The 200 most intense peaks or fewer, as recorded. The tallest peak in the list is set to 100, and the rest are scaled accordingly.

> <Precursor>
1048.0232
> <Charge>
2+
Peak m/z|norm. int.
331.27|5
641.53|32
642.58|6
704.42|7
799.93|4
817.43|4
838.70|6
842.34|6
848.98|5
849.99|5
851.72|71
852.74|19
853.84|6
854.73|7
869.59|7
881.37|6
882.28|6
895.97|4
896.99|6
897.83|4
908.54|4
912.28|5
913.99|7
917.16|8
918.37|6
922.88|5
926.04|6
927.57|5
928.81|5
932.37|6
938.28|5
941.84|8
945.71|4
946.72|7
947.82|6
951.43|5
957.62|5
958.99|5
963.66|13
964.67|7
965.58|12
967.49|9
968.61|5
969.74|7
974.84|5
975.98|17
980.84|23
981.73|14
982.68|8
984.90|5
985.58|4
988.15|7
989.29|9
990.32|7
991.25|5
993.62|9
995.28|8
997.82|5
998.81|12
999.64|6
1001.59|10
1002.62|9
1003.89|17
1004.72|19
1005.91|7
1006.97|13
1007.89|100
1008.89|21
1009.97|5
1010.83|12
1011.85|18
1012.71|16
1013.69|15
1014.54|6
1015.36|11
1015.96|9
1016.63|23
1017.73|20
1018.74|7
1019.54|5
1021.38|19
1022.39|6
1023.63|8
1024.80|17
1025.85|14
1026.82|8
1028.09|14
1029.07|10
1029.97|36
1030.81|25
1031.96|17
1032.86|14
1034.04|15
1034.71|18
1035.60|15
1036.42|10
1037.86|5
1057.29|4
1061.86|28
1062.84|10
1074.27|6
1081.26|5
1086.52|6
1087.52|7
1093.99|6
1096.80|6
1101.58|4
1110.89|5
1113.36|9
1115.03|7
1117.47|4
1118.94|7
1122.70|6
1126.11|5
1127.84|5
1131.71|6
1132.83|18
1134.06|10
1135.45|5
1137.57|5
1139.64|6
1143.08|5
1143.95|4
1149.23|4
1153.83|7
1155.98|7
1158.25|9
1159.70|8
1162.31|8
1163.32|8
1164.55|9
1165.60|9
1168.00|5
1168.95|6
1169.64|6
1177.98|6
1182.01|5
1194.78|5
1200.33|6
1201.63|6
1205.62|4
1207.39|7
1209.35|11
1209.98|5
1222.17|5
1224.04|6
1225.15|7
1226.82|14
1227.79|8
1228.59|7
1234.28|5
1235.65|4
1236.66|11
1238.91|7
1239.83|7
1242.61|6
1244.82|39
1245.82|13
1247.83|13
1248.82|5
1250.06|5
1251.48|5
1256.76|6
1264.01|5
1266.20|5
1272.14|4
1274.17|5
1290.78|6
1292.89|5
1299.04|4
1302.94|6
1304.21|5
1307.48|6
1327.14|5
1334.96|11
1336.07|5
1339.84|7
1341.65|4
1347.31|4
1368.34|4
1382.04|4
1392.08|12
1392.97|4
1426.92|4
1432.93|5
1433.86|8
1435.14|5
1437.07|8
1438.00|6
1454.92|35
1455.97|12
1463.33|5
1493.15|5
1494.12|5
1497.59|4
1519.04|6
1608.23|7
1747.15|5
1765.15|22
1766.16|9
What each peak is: 641.53 is y6, 851.72 is y8 +PL, 1061.86 is y10 +PI, 1132.83 is y11 +A, 1247.83 is y12 +D, 1334.96 is y13 +S, 1392.08 is y14 +G, 704.42 is b6, 963.66 is b9 +GSD, 1034.71 is b10 +A, 1131.71 is b11 +P, 1244.82 is b12 +I, 1454.92 is b14 +PL, 1765.15 is b17 +PNV, 1016.63 is b10-H2O, 1226.82 is b12-H2O, 642.58 is y6 isotope, 852.74 is y8 isotope, 1035.60 is b10 isotope, 1062.84 is y10 isotope, 1245.82 is b12 isotope, 1248.82 is y12 isotope, 1336.07 is y13 isotope, 1392.97 is y14 isotope, 1455.97 is b14 isotope, 1766.16 is b17 isotope
Match: NMIEDTGSDAPIPLPNVPSK
Chance of being right: 99%
Modified residues: none
Precursor error: +0.7 ppm
Backbone bonds with an ion: 9 of 19
Protein: SKP1-like protein (SKP1-1, D8S106)
Protein's organism: Selaginella moellendorffii

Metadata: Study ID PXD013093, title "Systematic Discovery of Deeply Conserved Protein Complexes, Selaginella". The sample comes from Selaginella moellendorffii. Recorded for this sample: run type: fraction series; material: green tissue; extract: native protein extract, size exclusion chromatography; fraction: SEC fraction 20. Enzyme: trypsin. For these measurements the instrument was Orbitrap Fusion Lumos. Fragments were measured at unit resolution, so match them within 0.5 m/z.